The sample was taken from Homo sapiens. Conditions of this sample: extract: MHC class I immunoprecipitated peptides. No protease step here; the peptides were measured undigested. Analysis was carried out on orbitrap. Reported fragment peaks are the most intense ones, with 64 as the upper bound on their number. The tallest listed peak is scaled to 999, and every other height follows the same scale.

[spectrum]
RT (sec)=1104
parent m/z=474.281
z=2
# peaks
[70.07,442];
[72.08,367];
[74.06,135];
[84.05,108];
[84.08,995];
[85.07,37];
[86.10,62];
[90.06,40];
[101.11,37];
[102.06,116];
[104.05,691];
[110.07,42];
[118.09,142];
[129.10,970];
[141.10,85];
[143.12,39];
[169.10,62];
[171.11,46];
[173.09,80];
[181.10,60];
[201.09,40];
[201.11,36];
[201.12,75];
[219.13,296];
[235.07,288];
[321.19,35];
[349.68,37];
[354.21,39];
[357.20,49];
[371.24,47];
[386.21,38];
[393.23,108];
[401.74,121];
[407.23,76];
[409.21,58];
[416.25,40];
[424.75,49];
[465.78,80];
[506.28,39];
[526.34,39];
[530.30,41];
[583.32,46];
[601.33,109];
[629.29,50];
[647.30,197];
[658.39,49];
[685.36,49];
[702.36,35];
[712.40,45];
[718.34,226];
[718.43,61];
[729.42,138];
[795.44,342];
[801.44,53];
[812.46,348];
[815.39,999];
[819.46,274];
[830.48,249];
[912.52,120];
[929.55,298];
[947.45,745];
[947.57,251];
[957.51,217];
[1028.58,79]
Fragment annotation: imm. K-NH3 = 84.08; imm. V = 72.08; b8-H2O = 812.46; y2 = 219.13; y8 = 819.46; b8 = 830.48; y1 = 118.09; imm. T = 74.06; b8-NH3 2+ = 407.23; y2-H2O = 201.12; y8-H2O = 801.44; b6 = 658.39; b7-NH3 = 712.40; b5-H2O = 526.34; y4-H2O = 386.21; a1 = 101.11; b6-NH3 2+ = 321.19
Best hit: KTSKVNATV (almost certain)
Chemical formula: C40H74N12O14; Calculated mass: 946.5447 Da; Protein's organism: Homo sapiens; Measured neutral mass: 946.547 Da; Order taken from the database: T2-N6